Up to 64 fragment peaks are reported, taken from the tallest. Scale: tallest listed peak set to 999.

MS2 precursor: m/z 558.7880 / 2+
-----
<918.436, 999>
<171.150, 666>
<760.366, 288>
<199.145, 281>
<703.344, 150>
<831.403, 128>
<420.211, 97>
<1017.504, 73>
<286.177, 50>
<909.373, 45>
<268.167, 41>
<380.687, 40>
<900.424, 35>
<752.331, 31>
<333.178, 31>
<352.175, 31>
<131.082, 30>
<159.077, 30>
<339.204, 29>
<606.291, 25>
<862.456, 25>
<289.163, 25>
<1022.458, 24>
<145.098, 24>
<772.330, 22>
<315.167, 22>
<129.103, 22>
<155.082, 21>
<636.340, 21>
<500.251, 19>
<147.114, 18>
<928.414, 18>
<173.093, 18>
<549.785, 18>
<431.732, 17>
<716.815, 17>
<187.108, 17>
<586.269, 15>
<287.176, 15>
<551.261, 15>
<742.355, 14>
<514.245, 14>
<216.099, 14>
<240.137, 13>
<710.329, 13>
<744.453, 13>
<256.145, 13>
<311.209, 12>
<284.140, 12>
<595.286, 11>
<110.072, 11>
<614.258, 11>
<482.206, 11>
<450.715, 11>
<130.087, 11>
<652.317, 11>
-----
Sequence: VVSAGPWSGEK
Conf.: almost certain, 99%
Alternatives: nothing close
PTMs: none; Elemental formula: C50H77N13O16; Theoretical neutral mass: 1115.5611 Da; Precursor error: +0.3 ppm; Matched intensity: 88%; From protein: NBPF family member NBPF3 (NBPF3, Q9H094); Protein positions: 58-68; Neutral mass: 1115.561 Da
Matched peaks:
-----
<918.436, 999> y9
<171.150, 666> a2
<760.366, 288> y7
<199.145, 281> b2
<703.344, 150> y6
<831.403, 128> y8
<420.211, 97> y4
<1017.504, 73> y10
<286.177, 50> b3
<909.373, 45> unassigned
<268.167, 41> b3-H2O
<380.687, 40> y7²⁺
<900.424, 35> y9-H2O
<752.331, 31> unassigned
<333.178, 31> y3
<352.175, 31> y6²⁺
<131.082, 30> internal SA-CO
<159.077, 30> internal SA
<339.204, 29> b4-H2O
<606.291, 25> y5
<862.456, 25> unassigned
<289.163, 25> unassigned
<1022.458, 24> unassigned
<145.098, 24> unassigned
<772.330, 22> unassigned
<315.167, 22> y3-H2O
<129.103, 22> y1-H2O
<155.082, 21> internal GP
<636.340, 21> unassigned
<500.251, 19> y10-H2O²⁺
<147.114, 18> y1
<928.414, 18> unassigned
<173.093, 18> unassigned
<549.785, 18> precursor-H2O²⁺
<431.732, 17> unassigned
<716.815, 17> unassigned
<187.108, 17> internal VS
<586.269, 15> unassigned
<287.176, 15> unassigned
<551.261, 15> unassigned
<742.355, 14> y7-H2O
<514.245, 14> unassigned
<216.099, 14> internal SAG
<240.137, 13> unassigned
<710.329, 13> unassigned
<744.453, 13> unassigned
<256.145, 13> internal PW-CO
<311.209, 12> unassigned
<284.140, 12> internal PW
<595.286, 11> unassigned
<110.072, 11> unassigned
<614.258, 11> unassigned
<482.206, 11> unassigned
<450.715, 11> y9-H2O²⁺
<130.087, 11> y1-NH3
<652.317, 11> unassigned
-----

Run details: Taxonomy: Homo sapiens. Peptides were fragmented with HCD.